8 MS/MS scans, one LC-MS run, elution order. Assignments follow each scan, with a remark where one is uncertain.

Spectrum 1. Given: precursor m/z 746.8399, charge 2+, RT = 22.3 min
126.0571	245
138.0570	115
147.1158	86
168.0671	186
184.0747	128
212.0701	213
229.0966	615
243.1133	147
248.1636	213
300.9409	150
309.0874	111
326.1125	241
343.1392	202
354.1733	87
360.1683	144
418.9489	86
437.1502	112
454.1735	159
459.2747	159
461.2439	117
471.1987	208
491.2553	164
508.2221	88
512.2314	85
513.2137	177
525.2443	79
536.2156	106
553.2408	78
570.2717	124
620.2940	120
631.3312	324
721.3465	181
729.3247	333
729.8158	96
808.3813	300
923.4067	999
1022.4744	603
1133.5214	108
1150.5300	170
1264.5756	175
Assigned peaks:
147.1158	y1 +K
248.1636	y2 +T
491.2553	y4 +NE
620.2940	y5 +E
721.3465	y6 +T
808.3813	y7 +S
923.4067	y8 +D
1022.4744	y9 +V
1150.5300	y10 +Q
1264.5756	y11 +N
229.0966	b2 +NN
343.1392	b3 +N
471.1987	b4 +Q
570.2717	b5 +V
1133.5214	y10-NH3
212.0701	b2-NH3
326.1125	b3-NH3
454.1735	b4-NH3
553.2408	b5-NH3
243.1133	internal-NQ
Matches:
1) NNNQVDSTENETK, 99%

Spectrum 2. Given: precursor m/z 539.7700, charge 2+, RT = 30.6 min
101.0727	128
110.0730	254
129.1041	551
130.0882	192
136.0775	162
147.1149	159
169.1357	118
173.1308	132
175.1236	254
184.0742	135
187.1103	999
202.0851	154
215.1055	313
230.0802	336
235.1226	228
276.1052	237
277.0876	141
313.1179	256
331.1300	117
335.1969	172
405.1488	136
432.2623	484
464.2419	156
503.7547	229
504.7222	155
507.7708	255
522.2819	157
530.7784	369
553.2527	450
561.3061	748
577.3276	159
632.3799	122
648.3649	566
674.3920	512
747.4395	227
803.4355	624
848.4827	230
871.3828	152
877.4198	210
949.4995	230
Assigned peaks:
175.1236	y1 +R
432.2623	y4 +GTV
561.3061	y5 +E
674.3920	y6 +L
803.4355	y7 +E
276.1052	b3 +AGM[+15.9949]
405.1488	b4 +E
101.0727	a2
507.7708	p-CH4SO^2
Matches:
1) AGM[+15.9949]ELEGTVR, 90%

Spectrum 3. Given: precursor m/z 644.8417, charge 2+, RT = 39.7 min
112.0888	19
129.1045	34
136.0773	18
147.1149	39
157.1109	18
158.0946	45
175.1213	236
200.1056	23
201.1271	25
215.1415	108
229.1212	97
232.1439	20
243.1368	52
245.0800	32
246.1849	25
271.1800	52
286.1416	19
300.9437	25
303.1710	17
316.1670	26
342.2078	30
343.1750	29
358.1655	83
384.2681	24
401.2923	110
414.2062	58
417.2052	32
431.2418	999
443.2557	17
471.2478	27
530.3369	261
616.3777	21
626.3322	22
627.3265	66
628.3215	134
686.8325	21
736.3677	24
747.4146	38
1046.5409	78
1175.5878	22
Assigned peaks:
147.1149	y1 +K
246.1849	y2 +V
616.3777	y5 +QEI
747.4146	y6 +M
1046.5409	y9 +GNQ
1175.5878	y10 +E
243.1368	b2 +IE
414.2062	b4 +GN
129.1045	y1-H2O
215.1415	a2
Matches:
1) IEGNQMQEIVK, 90%

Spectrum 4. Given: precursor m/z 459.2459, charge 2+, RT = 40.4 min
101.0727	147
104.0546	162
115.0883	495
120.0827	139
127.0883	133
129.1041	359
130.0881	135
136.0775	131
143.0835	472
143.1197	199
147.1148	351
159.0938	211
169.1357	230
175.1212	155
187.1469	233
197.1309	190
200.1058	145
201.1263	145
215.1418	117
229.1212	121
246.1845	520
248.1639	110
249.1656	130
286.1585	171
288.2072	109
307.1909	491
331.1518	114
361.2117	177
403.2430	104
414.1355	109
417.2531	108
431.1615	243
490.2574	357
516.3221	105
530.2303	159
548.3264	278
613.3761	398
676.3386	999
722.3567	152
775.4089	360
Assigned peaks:
147.1148	y1 +K
246.1845	y2 +V
361.2117	y3 +D
490.2574	y4 +E
676.3386	y5 +W
775.4089	y6 +V
143.0835	b2 +AA
129.1041	y1-H2O
130.0881	y1-NH3
115.0883	a2
286.1585	internal-VW
431.1615	internal-WED
530.2303	internal-VWED
159.0938	Imm-W
Matches:
1) AAVWEDVK, 99%

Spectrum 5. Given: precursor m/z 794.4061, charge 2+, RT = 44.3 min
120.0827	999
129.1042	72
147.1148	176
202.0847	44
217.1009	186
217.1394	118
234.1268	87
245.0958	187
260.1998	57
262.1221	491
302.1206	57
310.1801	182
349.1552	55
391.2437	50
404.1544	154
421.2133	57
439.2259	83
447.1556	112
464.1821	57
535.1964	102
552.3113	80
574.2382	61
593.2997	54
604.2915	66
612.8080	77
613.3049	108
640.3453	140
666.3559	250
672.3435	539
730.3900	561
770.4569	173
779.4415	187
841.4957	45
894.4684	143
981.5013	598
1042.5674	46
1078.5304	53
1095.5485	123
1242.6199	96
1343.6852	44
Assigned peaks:
147.1148	y1 +K
260.1998	y2 +I
770.4569	y7
841.4957	y8 +A
1042.5674	y10 +SN
1343.6852	y13 +PGM[+15.9949]
672.3435	y13^2
129.1042	y1-H2O
640.3453	y13-CH4SO^2
217.1394	a2
Matches:
1) MIPGM[+15.9949]SNAPGLDQIK, 90%

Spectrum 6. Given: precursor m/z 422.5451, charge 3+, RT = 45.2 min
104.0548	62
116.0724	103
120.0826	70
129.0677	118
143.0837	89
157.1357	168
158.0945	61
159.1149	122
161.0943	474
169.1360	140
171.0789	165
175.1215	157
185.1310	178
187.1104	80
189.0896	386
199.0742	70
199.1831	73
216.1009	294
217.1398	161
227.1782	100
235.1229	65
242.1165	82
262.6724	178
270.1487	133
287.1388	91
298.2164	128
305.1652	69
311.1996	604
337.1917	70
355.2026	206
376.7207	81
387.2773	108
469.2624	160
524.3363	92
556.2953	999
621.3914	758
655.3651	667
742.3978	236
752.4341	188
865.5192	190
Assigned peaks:
104.0548	Imm-M
120.0826	Imm-F
Matches:
1) TMM[+15.9949]FNIHDLK, 45%
2) TM[+15.9949]MFNIHDLK, 10%

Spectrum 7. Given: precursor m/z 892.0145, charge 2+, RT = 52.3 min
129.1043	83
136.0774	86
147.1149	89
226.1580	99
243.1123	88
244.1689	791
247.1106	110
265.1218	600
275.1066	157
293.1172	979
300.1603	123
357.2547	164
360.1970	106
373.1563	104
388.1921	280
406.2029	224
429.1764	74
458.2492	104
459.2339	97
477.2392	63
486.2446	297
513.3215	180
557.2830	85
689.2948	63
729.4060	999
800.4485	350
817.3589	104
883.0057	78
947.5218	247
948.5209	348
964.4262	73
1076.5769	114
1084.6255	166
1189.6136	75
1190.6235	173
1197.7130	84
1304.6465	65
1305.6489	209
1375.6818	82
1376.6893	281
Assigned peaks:
513.3215	y4
1084.6255	y9
1197.7130	y10 +I
883.0057	p-H2O^2
Matches:
1) ELTELISENKLPQLR, 60%

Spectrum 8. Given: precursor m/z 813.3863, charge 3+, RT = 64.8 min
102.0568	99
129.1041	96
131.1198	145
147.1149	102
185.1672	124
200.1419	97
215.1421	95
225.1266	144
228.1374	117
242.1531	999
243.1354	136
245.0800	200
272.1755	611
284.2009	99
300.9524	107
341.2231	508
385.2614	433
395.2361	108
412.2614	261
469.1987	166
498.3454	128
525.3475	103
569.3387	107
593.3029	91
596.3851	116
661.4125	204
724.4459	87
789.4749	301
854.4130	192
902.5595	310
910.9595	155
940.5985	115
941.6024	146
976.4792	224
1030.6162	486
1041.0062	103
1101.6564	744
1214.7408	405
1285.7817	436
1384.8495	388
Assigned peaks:
147.1149	y1 +K
854.4130	y14^2
910.9595	y15^2 +L
976.4792	y16^2 +M
1041.0062	y17^2 +E
245.0800	b2 +ED
129.1041	y1-H2O
469.1987	b4-H2O
102.0568	a1
Matches:
1) EDLEMLLEMVKEESDEELEK, 90%
Further peaks fit a co-eluting peptide: LQVALAQLQYLLPR, charge 2, m/z 813.50; its peaks: b2 242.1531, y2 272.1755, b3 341.2231, y3 385.2614, b4 412.2614, y4 498.3454, b5 525.3475, b6 596.3851, y5 661.4125, b7 724.4459, y6 789.4749, y7 902.5595, y8 1030.6162, y9 1101.6564, y10 1214.7408, y11 1285.7817, y12 1384.8495

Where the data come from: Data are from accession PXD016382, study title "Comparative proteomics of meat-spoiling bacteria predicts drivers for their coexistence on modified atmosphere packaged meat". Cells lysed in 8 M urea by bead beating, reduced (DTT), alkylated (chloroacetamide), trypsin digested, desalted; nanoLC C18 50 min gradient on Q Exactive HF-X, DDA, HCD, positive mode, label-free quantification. The sample: material: bacterial cells; medium: meat simulation medium; time: exponential growth phase. Protease used: trypsin. The peptide ions were fragmented by HCD; the mass spectrometer was Q Exactive HF-X.